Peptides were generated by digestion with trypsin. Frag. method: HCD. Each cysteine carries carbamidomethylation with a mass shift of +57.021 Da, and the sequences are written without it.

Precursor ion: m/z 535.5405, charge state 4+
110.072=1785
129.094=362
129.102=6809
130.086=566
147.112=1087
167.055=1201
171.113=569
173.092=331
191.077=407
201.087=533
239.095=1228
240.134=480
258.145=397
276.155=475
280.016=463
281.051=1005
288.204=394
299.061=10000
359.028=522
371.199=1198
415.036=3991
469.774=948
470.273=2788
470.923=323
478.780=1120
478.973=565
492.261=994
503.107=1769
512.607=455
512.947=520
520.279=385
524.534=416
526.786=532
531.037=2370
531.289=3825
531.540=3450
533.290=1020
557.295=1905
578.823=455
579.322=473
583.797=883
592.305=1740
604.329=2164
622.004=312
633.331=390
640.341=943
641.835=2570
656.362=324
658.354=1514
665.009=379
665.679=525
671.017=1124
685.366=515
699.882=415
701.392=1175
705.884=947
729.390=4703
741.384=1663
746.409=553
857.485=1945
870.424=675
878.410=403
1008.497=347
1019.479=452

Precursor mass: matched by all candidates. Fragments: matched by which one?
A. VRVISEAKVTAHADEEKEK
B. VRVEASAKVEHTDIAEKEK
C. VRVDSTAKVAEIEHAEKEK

(C)
b and y ions matched in the spectrum: 5 for A, 7 for B and 23 for C.

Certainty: high
Fragment matches:
- 129.102: y1-H2O
- 729.390: b7
- 531.289: precursor-NH3++++
- 531.540: precursor-NH3++++ isotope
- 470.273: b4
- 641.835: y11++
- 531.037: precursor-H2O++++
- 604.329: y5
- 857.485: b8
- 557.295: b5
- 110.072: immonium H
- 592.305: y10++
- 741.384: y6
- 658.354: b6
- 371.199: y6++
- 701.392: a7
- 478.780: b9++
- 147.112: y1
- 533.290: y4
- 492.261: y8++
- 469.774: b9-H2O++
- 705.884: y12++
- 640.341: b6-H2O
- 583.797: y10-NH3++
- 870.424: y7
- 171.113: int(VA)
- 130.086: y1-NH3
- 201.087: int(AE)
- 276.155: y2
- 579.322: b11++ isotope
- 512.607: b14+++
- 578.823: b11++
- 699.882: b13++
- 258.145: y2-H2O
- 633.331: y11-NH3++
- 665.009: b18+++
- 173.092: int(TA)
- 470.923: y12+++
- 622.004: b17+++